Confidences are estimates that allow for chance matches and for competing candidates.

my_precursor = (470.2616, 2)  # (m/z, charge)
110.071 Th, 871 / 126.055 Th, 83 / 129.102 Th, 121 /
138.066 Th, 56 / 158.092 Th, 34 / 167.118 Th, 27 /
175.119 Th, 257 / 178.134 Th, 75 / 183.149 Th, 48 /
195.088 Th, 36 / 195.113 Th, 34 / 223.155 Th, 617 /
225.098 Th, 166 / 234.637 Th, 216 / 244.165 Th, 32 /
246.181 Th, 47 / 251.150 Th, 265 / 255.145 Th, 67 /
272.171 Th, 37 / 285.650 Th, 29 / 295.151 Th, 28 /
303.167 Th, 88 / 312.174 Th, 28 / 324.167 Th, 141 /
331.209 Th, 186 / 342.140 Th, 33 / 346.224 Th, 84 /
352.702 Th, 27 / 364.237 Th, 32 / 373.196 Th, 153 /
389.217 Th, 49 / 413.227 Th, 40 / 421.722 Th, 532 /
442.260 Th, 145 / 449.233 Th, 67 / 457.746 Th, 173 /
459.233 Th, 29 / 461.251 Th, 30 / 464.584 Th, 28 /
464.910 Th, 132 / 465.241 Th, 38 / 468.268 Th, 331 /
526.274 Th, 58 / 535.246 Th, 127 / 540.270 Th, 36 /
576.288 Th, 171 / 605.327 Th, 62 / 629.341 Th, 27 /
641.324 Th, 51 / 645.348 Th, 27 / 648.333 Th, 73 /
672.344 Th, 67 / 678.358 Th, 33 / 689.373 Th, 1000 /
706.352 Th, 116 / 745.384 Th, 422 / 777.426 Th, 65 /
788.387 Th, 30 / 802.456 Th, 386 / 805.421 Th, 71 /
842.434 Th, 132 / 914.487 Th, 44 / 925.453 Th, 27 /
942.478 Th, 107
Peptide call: HILYTHR (prob. 99%)
Modifications: none
Theoretical neutral mass: 938.5086 Da
Explained intensity: 46%
Protein: Inosine-5'-monophosphate dehydrogenase (guaB, B2UQ38)
Residues: 173-179
Taxon: Akkermansia muciniphila
Peak identities:
mz,ion
175.119,y(1) +R
312.174,y(2) +H
413.227,y(3) +T
576.288,y(4) +Y
689.373,y(5) +L
802.456,y(6) +I
251.150,b(2) +HI
364.237,b(3) +L
158.092,y(1)-17
295.151,y(2)-17
672.344,y(5)-17
346.224,b(3)-18
255.145,b(4)-18^2
223.155,a(2)
110.071,immonium H

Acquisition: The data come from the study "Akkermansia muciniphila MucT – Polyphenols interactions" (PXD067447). Sample source (organism): Akkermansia muciniphila ATCC BAA-835. Experimental condition: strain: MucT (ATCC BAA-835); material: cells; medium: basal medium; treatment: vehicle control; time: 21 h. Protein cleavage by trypsin. Tandem mass spectra were obtained on Orbitrap Exploris 480 by means of HCD fragmentation.